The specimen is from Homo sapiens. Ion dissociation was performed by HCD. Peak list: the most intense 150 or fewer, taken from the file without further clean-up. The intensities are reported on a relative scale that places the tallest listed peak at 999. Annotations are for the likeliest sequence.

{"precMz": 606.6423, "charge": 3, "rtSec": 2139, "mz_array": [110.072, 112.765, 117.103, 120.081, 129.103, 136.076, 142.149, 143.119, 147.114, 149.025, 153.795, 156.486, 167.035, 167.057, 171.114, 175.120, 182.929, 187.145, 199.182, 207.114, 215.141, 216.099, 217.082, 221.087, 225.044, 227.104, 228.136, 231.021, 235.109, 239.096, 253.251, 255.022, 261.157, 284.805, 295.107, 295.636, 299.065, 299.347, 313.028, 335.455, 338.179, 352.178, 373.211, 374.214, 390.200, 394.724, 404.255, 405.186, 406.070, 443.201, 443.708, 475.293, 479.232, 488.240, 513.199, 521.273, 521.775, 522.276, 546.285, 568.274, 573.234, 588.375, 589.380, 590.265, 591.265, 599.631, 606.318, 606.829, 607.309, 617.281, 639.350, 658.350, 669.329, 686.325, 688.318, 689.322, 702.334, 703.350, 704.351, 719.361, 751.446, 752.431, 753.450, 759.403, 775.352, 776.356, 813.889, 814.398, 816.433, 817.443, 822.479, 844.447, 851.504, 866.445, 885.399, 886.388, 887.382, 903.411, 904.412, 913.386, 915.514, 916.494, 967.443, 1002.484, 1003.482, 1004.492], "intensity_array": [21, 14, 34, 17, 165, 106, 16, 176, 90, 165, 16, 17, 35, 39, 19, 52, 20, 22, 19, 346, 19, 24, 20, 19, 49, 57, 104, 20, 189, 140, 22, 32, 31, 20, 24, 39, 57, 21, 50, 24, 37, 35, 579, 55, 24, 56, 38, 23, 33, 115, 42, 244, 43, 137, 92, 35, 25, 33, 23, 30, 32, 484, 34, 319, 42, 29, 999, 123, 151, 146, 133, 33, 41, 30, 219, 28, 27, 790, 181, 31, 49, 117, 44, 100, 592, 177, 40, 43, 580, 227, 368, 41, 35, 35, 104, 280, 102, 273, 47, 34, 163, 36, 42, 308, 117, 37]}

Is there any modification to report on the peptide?
Yes, record oxidation on M3.

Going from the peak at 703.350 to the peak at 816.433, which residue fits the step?
The interval measures 113.083 and matches leucine or isoleucine (L/I), residue mass 113.084.

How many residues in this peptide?
16 residues in total.

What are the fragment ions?
  147.114 y1
  373.211 y3
  488.240 y4
  617.281 y5
  688.318 y6
  775.352 y7
  903.411 y8
  1002.484 y9
  405.186 b3
  590.265 b5
  295.636 b5²⁺
  703.350 b6
  352.178 b6²⁺
  816.433 b7
  129.103 y1-H2O
  885.399 y8-H2O
  886.388 y8-NH3
  443.201 y8-H2O²⁺
  573.234 b5-NH3
  639.350 b6-CH4SO
  686.325 b6-NH3
  752.431 b7-CH4SO
  851.504 b8-CH4SO
  216.099 QS internal
  227.104 PE internal
  228.136 VQ internal
  374.214 y3 isotope
  443.708 y8-H2O²⁺ isotope
  591.265 b5 isotope
  689.322 y6 isotope
  704.351 b6 isotope
  776.356 y7 isotope
  817.443 b7 isotope
  904.412 y8 isotope
  1003.482 y9 isotope
  1004.492 y9 2nd isotope

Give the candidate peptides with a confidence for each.
KEM[Oxidation]GQLIVQSAEDPEK, 0.99